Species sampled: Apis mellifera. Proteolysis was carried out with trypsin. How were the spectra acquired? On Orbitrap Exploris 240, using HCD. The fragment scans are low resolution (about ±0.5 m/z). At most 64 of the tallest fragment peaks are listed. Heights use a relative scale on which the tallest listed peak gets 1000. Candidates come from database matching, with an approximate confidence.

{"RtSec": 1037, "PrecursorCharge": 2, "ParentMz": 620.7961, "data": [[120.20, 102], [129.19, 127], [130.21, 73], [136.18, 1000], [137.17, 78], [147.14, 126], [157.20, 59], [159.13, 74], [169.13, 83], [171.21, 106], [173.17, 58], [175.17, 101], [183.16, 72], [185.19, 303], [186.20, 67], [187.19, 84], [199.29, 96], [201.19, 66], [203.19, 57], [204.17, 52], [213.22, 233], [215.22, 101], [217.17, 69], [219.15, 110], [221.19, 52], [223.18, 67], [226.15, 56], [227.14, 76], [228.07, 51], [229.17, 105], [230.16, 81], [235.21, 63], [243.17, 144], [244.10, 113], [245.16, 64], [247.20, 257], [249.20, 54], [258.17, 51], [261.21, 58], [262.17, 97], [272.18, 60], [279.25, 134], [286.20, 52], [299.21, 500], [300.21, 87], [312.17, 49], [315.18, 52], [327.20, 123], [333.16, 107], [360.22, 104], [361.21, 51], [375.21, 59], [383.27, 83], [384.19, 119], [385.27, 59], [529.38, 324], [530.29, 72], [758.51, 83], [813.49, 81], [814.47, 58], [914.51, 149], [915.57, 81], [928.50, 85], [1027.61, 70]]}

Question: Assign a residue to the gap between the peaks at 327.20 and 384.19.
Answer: Gap 56.99: glycine (G), residue mass 57.02.

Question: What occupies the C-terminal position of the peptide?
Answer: K, that is, lysine.

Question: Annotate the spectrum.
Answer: [(147.14, "y1"), (262.17, "y2"), (333.16, "y3"), (529.38, "y5"), (758.51, "y7"), (914.51, "y9"), (327.20, "b2"), (384.19, "b3"), (129.19, "y1-H2O"), (315.18, "y3-H2O"), (299.21, "a2"), (530.29, "y5 isotope"), (915.57, "y9 isotope")]

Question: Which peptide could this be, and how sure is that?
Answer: YYGVNDPVADK
Posterior probability: 99%
Other contenders: none

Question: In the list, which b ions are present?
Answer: b2 and b3.

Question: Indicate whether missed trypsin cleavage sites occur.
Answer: None present.

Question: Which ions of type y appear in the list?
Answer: y1, y2, y3, y5, y7 and y9.

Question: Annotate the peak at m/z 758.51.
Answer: That peak, m/z 758.51, is y7: the last 7 residues (NDPVADK), charge 1+.